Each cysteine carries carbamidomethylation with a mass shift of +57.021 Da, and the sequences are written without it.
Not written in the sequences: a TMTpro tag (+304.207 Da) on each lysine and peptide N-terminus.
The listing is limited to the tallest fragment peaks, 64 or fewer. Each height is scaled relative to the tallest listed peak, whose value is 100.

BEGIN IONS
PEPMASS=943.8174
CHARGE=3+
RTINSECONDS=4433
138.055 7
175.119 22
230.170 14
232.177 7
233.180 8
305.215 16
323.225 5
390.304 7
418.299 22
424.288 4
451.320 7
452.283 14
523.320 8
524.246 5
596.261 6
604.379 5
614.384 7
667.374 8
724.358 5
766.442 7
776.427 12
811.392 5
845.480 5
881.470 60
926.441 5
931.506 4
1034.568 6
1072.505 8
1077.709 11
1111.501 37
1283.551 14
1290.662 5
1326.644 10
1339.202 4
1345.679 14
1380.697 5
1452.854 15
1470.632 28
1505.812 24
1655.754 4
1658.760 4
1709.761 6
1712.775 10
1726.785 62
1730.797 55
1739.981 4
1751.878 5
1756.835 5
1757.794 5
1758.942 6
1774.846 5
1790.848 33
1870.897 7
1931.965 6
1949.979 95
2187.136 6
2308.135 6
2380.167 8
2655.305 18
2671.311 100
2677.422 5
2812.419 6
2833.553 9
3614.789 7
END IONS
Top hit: FAGSVDPTMDKFNSSIAYDR
How sure: almost certain, 99%
Could also be: nothing close
Elemental formula: C113[13C]14H195N27[15N]4O39S
Monoisotopic mass: 2828.4300 Da
Error: +0.1 ppm
Share of listed intensity explained: 20%
Bond coverage: 10 of 19
Organism: Rattus norvegicus
Order not shown by the fragments: G3-S4, P7-K11, F12-N13, S15-I16, A17-D19
Fragment matches:
y(1) 175.119
tag ion 305.215
a(1) 424.288
b(1) 452.283
b(2) 523.320
y(4) 524.246
b(4) 667.374
y(6) 724.358
b(5) 766.442
y(7) 811.392
b(6) 881.470
y(9) 1072.505
y(14)-NH3 1931.965
b(19) 2655.305

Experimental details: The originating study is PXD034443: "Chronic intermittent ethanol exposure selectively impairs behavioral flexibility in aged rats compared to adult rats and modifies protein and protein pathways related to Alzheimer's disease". This sample is of Rattus norvegicus origin. Recorded for this sample: material: hippocampus; time: aged (70 weeks old at start); tmt mix: ethanol gavage and water gavage rats; fraction: 7. The protease used was trypsin. Data acquired on Q Exactive HF.